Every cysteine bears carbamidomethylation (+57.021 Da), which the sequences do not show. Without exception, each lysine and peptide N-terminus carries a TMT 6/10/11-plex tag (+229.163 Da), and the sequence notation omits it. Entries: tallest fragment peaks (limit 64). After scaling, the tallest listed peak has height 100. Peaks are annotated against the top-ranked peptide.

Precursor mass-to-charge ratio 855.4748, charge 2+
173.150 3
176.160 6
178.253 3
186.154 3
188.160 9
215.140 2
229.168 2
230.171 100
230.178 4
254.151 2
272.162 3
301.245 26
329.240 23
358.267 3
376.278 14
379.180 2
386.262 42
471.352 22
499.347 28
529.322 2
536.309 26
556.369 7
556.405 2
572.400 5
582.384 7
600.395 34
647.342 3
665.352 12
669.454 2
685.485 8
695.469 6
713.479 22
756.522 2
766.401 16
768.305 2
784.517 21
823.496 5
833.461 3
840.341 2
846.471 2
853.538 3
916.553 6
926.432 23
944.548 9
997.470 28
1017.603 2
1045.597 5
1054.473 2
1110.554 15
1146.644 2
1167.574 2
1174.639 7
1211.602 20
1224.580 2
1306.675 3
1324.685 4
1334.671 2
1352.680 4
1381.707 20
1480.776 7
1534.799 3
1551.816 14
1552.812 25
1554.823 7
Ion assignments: 376.278: y1, 536.309: y2, 665.352: y3, 766.401: y4, 926.432: y5, 997.470: y6, 1110.554: y7, 1211.602: y8, 1324.685: y9, 1381.707: y10, 329.240: b1, 386.262: b2, 499.347: b3, 600.395: b4, 713.479: b5, 784.517: b6, 944.548: b7, 1045.597: b8, 1174.639: b9, 1334.671: b10, 647.342: y3-H2O, 1306.675: y9-H2O, 582.384: b4-H2O, 695.469: b5-H2O, 301.245: a1, 358.267: a2, 471.352: a3, 572.400: a4, 685.485: a5, 756.522: a6, 916.553: a7, 1017.603: a8, 1146.644: a9, 846.471: p-H2O++, 215.140: int IT, 254.151: int GIT-H2O, 272.162: int GIT, 230.171: intact tag
Match: VGITLACTECK
Confidence in the match: 99%
Other possibilities: none
Mods: only the fixed ones | Theoretical neutral mass: 1708.9258 Da | Bond coverage: 10 of 10 | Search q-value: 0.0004 | Source protein: Large ribosomal subunit protein bL33 (rpmG, Q250Q1) | Location: 3-13 | Neutral mass: 1708.935 Da | Residues whose order the peaks leave open: none

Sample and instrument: The sample was sourced from Desulfitobacterium hafniense DCB-2. The sample: strain: DCB-2; material: cells; extract: OFF-Gel peptide fraction; fraction: 06. For digestion, trypsin was used. Mass spectrometer: Orbitrap Fusion Lumos. Fragmentation method: HCD.